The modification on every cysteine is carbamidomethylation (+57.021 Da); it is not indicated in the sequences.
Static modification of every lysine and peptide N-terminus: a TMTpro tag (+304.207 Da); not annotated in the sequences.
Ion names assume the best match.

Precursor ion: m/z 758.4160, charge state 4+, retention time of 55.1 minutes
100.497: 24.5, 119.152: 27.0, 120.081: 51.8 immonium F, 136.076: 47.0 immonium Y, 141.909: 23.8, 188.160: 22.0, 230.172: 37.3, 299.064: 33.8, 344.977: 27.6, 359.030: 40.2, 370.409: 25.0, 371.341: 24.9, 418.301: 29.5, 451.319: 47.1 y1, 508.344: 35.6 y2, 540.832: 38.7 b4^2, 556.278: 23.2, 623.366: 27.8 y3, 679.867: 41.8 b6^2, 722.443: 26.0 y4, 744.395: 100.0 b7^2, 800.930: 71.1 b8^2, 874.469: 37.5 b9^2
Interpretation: DKPMYDEIFYTLSPVDGK, 0.99
Formula: C121[13C]21H219N23[15N]6O40S
Calculated monoisotopic mass: 3029.6241 Da
Error: +3.5 ppm
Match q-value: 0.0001
Source protein: EH domain-containing protein 3 (Ehd3, Q9QXY6)
Observed mass: 3029.635 Da
Stretches of unproven order: D1-M4, Y5-D6, Y10-P14

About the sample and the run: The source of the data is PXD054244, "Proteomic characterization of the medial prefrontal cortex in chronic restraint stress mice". In terms of species, the sample is from Mus musculus. Protein digestion was performed with trypsin. The mass spectrometer used for acquisition was Orbitrap Fusion Lumos.